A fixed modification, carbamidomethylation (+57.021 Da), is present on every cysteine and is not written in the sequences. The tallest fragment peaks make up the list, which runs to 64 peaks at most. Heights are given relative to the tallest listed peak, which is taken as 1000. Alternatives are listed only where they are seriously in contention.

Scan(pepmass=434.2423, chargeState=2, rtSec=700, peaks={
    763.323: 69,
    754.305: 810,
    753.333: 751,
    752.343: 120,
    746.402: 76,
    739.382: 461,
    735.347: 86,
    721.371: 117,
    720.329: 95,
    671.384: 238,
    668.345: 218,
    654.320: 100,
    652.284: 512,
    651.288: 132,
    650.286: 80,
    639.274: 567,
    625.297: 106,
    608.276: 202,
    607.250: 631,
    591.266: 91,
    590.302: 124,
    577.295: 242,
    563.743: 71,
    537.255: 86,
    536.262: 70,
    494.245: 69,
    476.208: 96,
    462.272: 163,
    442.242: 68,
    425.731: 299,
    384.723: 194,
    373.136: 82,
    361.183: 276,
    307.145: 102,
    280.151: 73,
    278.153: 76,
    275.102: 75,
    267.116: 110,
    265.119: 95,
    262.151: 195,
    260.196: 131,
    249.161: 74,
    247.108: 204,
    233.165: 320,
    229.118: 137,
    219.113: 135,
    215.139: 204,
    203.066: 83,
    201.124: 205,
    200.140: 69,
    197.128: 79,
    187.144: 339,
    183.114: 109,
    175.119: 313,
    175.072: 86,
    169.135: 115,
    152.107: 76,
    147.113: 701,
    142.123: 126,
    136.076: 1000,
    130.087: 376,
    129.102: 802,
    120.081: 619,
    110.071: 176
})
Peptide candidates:
1. KACTFIK | 90%
Molecular formula: C39H66N10O10S; Precursor error: +1.9 ppm; Matched intensity: 31%; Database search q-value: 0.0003; Source protein: Dolichyl-diphosphooligosaccharide--protein glycosyltransferase subunit 2 (Rpn2, Q9DBG6); Location: 70-76; Species: Mus musculus; Residues whose order the peaks leave open: C3-F5
Explained peaks: {"y1-H2O": 129.10, "y1": 147.11, "F immonium": 120.08, "y6": 739.38, "y1-NH3": 130.09, "parent-NH3^2": 425.73, "b6^2": 361.18, "y5": 668.35, "b5": 608.28, "y2": 260.20, "b6": 721.37, "b2-NH3": 183.11, "b5-NH3": 591.27, "b2": 200.14}

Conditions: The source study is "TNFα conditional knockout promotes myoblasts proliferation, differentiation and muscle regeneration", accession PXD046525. The sample is from Mus musculus. Conditions of this sample: material: primary myoblasts; genotype: floxed control (Tnf flox); time: 2 days differentiation; extract: cytoplasmic protein fraction. Proteolytic enzyme: trypsin. For these measurements the instrument was Orbitrap Exploris 480 and fragmentation was done by HCD.